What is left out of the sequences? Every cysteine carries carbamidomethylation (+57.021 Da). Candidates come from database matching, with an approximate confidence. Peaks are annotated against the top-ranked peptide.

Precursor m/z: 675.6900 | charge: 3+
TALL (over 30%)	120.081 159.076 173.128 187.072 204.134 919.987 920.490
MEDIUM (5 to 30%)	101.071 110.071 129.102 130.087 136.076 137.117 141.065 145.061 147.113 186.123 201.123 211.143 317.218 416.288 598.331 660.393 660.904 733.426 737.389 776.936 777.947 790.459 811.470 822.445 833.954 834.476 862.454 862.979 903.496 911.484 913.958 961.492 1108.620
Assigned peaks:
- y1 +K, 147.113
- y2 +G, 204.134
- y3 +I, 317.218
- y4 +V, 416.288
- y13++, 733.426
- y14++ +S, 776.936
- y15++ +N, 833.954
- y17++ +N[+0.9840]G, 919.987
- b2 +DA, 187.072
- y1-H2O, 129.102
- y1-NH3, 130.087
- y2-H2O, 186.123
- y17-NH3++, 911.484
- a2, 159.076
- LS-CO internal, 173.128
- LS internal, 201.123
- imm(F), 120.081
- y17++ isotope, 920.490
Best candidate: DAN[+0.9840]GNSFATRLSNIFVIGK, 65%; DANGN[+0.9840]SFATRLSNIFVIGK, 20%
From protein: Small ribosomal subunit protein eS4, X isoform (RPS4X, P62701)
Taxon: Homo sapiens
Precursor neutral mass: 2024.048 Da

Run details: Source species: Homo sapiens. The digestion used trypsin. Fragmentation | HCD.